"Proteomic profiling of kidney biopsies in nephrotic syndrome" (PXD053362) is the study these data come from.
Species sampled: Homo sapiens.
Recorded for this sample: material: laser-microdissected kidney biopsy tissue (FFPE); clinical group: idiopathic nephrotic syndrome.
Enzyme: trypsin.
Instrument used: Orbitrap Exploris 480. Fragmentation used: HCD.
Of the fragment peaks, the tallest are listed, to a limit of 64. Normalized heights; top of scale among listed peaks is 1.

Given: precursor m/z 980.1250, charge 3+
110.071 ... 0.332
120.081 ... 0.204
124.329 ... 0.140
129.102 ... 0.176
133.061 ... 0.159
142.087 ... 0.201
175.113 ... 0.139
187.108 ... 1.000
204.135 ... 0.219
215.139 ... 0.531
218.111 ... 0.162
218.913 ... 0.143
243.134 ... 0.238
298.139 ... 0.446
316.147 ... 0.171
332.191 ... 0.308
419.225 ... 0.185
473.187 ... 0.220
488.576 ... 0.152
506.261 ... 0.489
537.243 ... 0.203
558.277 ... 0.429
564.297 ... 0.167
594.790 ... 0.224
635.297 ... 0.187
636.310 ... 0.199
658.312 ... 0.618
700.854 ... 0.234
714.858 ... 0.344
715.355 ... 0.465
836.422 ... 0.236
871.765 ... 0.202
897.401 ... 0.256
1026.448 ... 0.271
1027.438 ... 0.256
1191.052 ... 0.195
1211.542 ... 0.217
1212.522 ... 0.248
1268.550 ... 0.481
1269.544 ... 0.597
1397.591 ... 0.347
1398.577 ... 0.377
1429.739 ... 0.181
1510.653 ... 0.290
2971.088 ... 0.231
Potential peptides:
  LEK[Carboxymethyl]EIETYHNLLEGGQEDFESSGAGK 0.75
Measured neutral mass: 2937.353 Da
Interpreted peaks: 110.071 imm. H, 120.081 imm. F, 129.102 y1-H2O+, 187.108 y2-NH3+, 204.135 y2+, 215.139 a2+, 243.134 b2+, 332.191 y4+, 419.225 y5+, 506.261 y6+, 558.277 b4+, 635.297 y7+, 658.312 b10++, 714.858 b11++, 715.355 b11++ 13C, 897.401 y9+, 1026.448 y10+, 1191.052 y22++, 1211.542 y12+, 1268.550 y13+, 1269.544 y13+ 13C, 1397.591 y14+, 1510.653 y15+